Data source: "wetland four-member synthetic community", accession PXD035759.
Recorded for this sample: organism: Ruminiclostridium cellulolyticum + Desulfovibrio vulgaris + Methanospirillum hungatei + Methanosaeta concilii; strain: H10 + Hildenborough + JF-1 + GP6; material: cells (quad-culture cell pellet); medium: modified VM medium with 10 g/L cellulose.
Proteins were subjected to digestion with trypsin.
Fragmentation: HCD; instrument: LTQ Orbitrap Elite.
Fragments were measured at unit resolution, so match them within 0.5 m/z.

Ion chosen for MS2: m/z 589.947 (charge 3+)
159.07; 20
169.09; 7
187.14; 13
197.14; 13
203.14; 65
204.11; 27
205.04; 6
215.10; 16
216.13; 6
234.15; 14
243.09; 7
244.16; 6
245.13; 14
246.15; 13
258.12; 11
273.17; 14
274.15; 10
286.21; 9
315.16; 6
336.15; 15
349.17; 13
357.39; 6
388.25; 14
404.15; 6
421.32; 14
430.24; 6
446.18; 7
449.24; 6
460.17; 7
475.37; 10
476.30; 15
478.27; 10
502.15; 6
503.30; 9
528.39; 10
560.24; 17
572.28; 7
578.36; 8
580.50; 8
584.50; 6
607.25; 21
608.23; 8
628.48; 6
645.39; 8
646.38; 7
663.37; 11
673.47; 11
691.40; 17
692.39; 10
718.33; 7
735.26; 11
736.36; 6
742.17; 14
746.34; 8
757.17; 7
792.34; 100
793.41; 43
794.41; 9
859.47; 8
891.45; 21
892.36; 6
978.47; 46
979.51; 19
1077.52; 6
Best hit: ELYDGIVSVGQEEDSK (confidence 99%)
Molecular formula: C75H118N18O31
Matched intensity: 52%
Cleavages seen: 11 of 15
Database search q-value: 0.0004
Source protein: Peptidase M16 domain protein (Ccel_2447, B8I611)
Species: Ruminiclostridium cellulolyticum
Neutral mass: 1766.819 Da
Order taken from the database: E1-L2, Y3-G5, S15-K16
Interpreted peaks: 215.10 a2 | 234.15 y2 | 243.09 b2 | 349.17 y3 | 430.24 b8-H2O++ | 446.18 y8++ | 460.17 y4-H2O | 478.27 y4 | 503.30 b4-H2O | 560.24 b5-H2O | 572.28 b11-H2O++ | 578.36 b5 | 607.25 y5 | 608.23 y5 isotope | 663.37 a6 | 691.40 b6 | 692.39 b6 isotope | 718.33 y6-NH3 | 735.26 y6 | 736.36 y6 isotope | 792.34 y7 | 793.41 y7 isotope | 859.47 b8-H2O | 891.45 y8 | 892.36 y8 isotope | 978.47 y9 | 979.51 y9 isotope | 1077.52 y10